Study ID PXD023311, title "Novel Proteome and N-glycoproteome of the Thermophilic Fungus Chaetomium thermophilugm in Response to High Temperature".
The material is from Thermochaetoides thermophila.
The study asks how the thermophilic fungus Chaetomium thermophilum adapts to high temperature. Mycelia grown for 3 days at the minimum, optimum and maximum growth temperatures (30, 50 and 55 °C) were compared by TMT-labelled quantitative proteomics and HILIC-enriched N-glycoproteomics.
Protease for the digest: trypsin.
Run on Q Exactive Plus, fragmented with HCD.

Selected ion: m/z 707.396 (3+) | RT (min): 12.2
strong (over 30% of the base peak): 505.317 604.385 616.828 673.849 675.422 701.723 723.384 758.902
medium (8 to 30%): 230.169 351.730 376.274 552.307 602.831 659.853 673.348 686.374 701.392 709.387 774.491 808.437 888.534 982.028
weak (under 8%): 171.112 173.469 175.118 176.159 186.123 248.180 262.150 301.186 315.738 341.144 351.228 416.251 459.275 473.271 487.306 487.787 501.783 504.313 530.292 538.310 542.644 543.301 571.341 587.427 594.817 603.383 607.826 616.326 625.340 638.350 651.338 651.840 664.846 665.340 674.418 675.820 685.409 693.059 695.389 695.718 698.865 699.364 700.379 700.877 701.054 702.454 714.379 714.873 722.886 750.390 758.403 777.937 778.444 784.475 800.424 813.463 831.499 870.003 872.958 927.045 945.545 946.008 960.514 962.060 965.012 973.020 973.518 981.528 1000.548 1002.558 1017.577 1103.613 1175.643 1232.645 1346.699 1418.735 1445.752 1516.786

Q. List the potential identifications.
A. [TMT6plex]-K[TMT6plex]DENGTENVAVEK[TMT6plex] (99%)

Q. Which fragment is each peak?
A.
ion	m/z
b8++	673.85
y4+	675.42
p-NH3+++	701.72
b9++	723.38
b10++	758.90
b7++	616.83
y3+	604.39
y2+	505.32
p-H2O+++	701.39
y1+	376.27
b2++	351.73
b6++	552.31
tag ion	230.17
y5+	774.49
y6+	888.53
b11++	808.44
b8-NH3++	665.34
b5++	501.78
y7+	1017.58
b12++	872.96
b10-NH3++	750.39
b4++	473.27
b8+	1346.70
b9-NH3++	714.87
b8-H2O++	664.85
b9-H2O++	714.38
b3++	416.25
b6-H2O++	543.30
b7-H2O++	607.83
b2+	702.45
b7+	1232.65
y11+	1418.74
b6+	1103.61
b4+	945.55
y9+	1175.64
y2-H2O+	487.31
b9+	1445.75
b1+	587.43
b10+	1516.79
b5+	1002.56
int. VA	171.11
y7-NH3+	1000.55
b3+	831.50